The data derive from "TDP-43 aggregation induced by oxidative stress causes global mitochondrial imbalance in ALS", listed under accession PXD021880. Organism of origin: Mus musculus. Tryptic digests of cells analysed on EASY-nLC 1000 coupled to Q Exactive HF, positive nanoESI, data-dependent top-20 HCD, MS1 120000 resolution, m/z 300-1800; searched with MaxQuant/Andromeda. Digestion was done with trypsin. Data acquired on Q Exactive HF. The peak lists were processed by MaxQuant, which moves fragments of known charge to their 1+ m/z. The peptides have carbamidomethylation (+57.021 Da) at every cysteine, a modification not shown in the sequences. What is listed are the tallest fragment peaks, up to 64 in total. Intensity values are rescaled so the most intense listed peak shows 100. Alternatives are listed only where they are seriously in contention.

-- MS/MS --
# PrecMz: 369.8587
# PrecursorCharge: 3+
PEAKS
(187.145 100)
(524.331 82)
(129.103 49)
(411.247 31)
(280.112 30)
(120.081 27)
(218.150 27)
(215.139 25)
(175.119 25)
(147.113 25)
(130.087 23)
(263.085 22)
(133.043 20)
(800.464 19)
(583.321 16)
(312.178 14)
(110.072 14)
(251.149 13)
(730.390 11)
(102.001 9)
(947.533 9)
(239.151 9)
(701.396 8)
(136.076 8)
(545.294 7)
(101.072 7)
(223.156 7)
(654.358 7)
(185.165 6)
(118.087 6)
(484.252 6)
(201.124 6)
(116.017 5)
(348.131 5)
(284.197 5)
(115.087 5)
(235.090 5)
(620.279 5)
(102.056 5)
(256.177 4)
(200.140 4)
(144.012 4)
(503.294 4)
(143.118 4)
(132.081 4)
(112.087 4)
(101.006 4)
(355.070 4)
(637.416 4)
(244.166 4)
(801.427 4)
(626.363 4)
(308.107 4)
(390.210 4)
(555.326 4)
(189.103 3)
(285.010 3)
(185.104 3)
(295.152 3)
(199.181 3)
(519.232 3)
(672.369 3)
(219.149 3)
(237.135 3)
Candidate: CFVRPTEAK [99%]
Mods: only the fixed ones
Chemical formula: C48H78N14O14S
Calculated mass: 1106.5543 Da
Error: +0.0 ppm
Share of listed intensity explained: 34%
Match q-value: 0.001
Taxon: Mus musculus
Identified fragments:
147.113 → y1
218.150 → y2
545.294 → y5
701.396 → y6
800.464 → y7
947.533 → y8
308.107 → b2
129.103 → y1-H2O
130.087 → y1-NH3
200.140 → y2-H2O
201.124 → y2-NH3
133.043 → a1
280.112 → a2
484.252 → internal-RPTE
102.056 → imm E
112.087 → imm R-NH3
120.081 → imm F